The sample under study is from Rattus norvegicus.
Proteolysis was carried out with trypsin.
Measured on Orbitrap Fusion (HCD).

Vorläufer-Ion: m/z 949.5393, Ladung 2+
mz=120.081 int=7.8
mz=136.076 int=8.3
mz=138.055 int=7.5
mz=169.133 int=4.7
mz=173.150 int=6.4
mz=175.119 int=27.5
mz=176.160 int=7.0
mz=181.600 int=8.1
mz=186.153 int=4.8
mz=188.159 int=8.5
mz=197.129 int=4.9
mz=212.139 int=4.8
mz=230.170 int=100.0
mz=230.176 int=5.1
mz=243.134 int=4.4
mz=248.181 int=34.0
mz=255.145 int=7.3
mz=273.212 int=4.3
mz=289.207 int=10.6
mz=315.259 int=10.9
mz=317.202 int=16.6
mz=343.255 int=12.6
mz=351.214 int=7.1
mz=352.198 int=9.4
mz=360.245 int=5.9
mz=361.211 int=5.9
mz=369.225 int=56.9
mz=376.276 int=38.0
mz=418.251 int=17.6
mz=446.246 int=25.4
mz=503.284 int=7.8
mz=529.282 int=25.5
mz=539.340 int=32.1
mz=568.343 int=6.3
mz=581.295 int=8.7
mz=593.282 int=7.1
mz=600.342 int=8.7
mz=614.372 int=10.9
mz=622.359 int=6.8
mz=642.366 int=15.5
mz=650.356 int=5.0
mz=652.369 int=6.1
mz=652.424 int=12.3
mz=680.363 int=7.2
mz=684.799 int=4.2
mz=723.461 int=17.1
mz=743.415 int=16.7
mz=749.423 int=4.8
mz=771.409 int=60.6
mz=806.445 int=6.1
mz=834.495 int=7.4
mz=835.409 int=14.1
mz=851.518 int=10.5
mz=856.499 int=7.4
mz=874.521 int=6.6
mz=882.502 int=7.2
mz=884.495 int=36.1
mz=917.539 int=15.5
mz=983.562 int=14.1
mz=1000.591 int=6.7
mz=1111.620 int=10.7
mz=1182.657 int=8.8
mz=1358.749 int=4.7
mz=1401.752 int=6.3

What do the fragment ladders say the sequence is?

Taking the precursor at m/z 949.5393 with its charge of 2+, we get a neutral mass of 1897.064 Da.

y ladder, starting at 19.018 for water plus a proton, read from the C-terminus:
y1 376.276: +357.258 = K(+229.16)
y2 539.340: +163.064 = Y
y3 652.424: +113.084 = L/I
y4 723.461: +71.037 = A
y5 851.518: +128.057 = Q
MH+ minus the last y ion: 1046.55 = a stretch that the mass alone does not identify

With a proton (1.007) as the starting point, the b ladder from the N-terminus reads:
b1 317.202: +316.195 = S with the terminal +229.16
b2 446.246: +129.044 = E
b3 593.282: +147.036 = M(+15.99)
b5 835.409: +242.127 = perhaps E + L/I (order unknown)

From b 835.409, y 851.518 and the neutral mass: 212.15 = perhaps L/I + V (order unknown)

Result: [TMT6plex]-SEM[Oxidation]{242.127}{212.15}QALYK[TMT6plex], incomplete where a mass is shown. Leu and Ile weigh the same, so both are written L.

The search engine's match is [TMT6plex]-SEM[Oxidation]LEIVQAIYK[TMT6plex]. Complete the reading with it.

- LE: calculated 242.127, observed 242.127
- IV: calculated 212.152, observed 212.15
Total: 1897.064 Da calculated, 1897.064 Da from the precursor.

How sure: confident
Labelled peaks:
m/z 136.076: immonium Y
m/z 230.170: tag ion
m/z 289.207: a1
m/z 317.202: b1
m/z 376.276: y1
m/z 418.251: a2
m/z 446.246: b2
m/z 529.282: b3-64
m/z 539.340: y2
m/z 593.282: b3
m/z 642.366: b4-64
m/z 652.424: y3
m/z 723.461: y4
m/z 771.409: b5-64
m/z 834.495: y5-17
m/z 835.409: b5
m/z 851.518: y5
m/z 884.495: b6-64
m/z 917.539: parent-64(2+)
m/z 983.562: b7-64
m/z 1111.620: b8-64
m/z 1182.657: b9-64